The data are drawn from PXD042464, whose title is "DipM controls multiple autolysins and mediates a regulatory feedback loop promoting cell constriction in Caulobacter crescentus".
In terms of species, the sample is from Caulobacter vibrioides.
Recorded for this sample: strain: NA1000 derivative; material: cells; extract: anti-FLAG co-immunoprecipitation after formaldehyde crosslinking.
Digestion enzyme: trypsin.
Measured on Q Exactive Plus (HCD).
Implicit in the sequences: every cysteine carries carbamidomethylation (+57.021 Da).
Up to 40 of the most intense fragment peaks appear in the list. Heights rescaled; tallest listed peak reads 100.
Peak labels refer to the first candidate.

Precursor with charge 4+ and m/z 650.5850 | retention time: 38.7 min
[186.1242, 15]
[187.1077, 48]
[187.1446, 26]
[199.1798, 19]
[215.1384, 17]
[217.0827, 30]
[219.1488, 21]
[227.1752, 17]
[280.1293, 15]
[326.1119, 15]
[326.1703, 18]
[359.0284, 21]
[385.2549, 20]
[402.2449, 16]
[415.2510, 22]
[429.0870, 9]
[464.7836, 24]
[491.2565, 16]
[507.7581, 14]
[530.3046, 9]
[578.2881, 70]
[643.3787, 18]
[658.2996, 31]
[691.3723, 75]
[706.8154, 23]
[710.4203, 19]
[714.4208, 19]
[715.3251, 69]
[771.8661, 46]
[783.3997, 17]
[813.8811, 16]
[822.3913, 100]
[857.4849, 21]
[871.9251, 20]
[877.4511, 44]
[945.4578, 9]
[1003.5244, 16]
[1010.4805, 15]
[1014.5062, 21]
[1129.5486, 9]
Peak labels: 491.26 [y5], 578.29 [y6], 691.37 [y7], 877.45 [y8], 1014.51 [y9], 507.76 [y9 2+], 658.30 [y12 2+], 715.33 [y13 2+], 771.87 [y14 2+], 822.39 [y15 2+], 871.93 [y16 2+], 945.46 [y17 2+], 385.25 [b4], 710.42 [b7], 857.48 [b8], 706.82 [y13-NH3 2+], 813.88 [y15-NH3 2+], 186.12 [int. GK], 187.14 [int. TL-CO], 215.14 [int. TL], 326.17 [int. PVE]
Best hit: KAGKPVEFVTLNGEDHWLSSGATR
Probability: 0.99
Chemical formula: C115H179N33O36 | Theoretical neutral mass: 2598.3190 Da | Protein's organism: Caulobacter vibrioides | Residues the ladder does not order: K1-K4, P5-E7, G13-D15, S20-R24